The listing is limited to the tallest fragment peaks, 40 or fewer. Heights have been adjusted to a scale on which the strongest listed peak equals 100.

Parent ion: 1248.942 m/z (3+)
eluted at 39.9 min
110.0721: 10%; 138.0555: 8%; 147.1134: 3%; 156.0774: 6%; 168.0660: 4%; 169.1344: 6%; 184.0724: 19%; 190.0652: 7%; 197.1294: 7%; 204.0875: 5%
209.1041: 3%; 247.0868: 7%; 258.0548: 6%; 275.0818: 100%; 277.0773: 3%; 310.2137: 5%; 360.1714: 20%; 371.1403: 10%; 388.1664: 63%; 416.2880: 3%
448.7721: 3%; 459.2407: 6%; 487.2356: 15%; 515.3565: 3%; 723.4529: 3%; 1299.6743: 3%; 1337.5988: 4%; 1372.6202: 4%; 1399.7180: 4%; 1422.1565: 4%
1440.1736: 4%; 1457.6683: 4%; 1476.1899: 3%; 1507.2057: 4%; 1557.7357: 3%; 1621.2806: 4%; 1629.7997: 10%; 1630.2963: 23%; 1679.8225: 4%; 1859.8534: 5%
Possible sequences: {"[Carbamidomethyl]-C[Carbamidomethyl]GLVPVLAENYETRPGSAC[Carbamidomethyl]VDTPEEGYHAVAVVK": "toss-up"}
Explained peaks: 147.1134 -> y1 +K | 416.2880 -> y4 +AVV | 515.3565 -> y5 +V | 723.4529 -> y7 +HA | 1399.7180 -> y13 | 1629.7997 -> y30(2+) | 275.0818 -> b2 +[Carbamidomethyl]-C[Carbamidomethyl]G | 388.1664 -> b3 +L | 487.2356 -> b4 +V | 1621.2806 -> y30-NH3(2+) | 190.0652 -> a1 | 247.0868 -> a2 | 360.1714 -> a3 | 459.2407 -> a4 | 169.1344 -> internal VP-CO | 197.1294 -> internal VP | 209.1041 -> internal HA | 310.2137 -> internal LVP | 110.0721 -> H immonium | 1630.2963 -> y30(2+) M+1

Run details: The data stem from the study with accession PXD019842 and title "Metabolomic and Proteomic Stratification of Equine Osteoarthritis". The origin of the sample is Equus caballus. Sample details: material: synovial fluid; extract: native (no depletion). The protease here was trypsin. The instrument was Q Exactive.